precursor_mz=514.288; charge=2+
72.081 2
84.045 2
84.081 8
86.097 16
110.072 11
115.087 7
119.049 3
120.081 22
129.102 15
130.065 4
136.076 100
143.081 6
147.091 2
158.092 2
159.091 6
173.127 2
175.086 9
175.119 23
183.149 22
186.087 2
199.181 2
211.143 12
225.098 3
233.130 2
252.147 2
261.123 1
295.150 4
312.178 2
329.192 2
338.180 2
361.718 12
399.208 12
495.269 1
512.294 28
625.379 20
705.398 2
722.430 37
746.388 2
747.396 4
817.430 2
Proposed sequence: AAYPLLSHR (0.99)
Calculated monoisotopic mass: 1026.5611 Da | Backbone bonds with an ion: 7 of 8 | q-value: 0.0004 | Protein: Oligoendopeptidase F (SAMN04488557_0610, A0A1I7MWQ5) | Observed mass: 1026.561 Da | Order not shown by the fragments: none
Explained peaks: 86.097 L/I immonium | 110.072 H immonium | 115.087 a2 | 136.076 Y immonium | 143.081 b2 | 158.092 y1-NH3 | 175.119 y1 | 183.149 int(PL-CO) | 211.143 int(PL) | 225.098 int(SH) | 233.130 int(YP-CO) | 261.123 int(YP) | 295.150 y2-NH3 | 312.178 y2 | 338.180 int(LSH) | 361.718 y6++ | 399.208 y3 | 495.269 y4-NH3 | 512.294 y4 | 625.379 y5 | 705.398 y6-NH3 | 722.430 y6

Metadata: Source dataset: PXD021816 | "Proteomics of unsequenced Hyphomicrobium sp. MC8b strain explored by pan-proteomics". Species of origin: Hyphomicrobium sp. MC8b. Recorded for this sample: strain: MC8b; material: cells; medium: mineral minimal medium; time: exponential phase; genome: PRJEB40967. Enzymatic digestion was performed using trypsin. Tandem mass spectra were obtained on Q Exactive HF.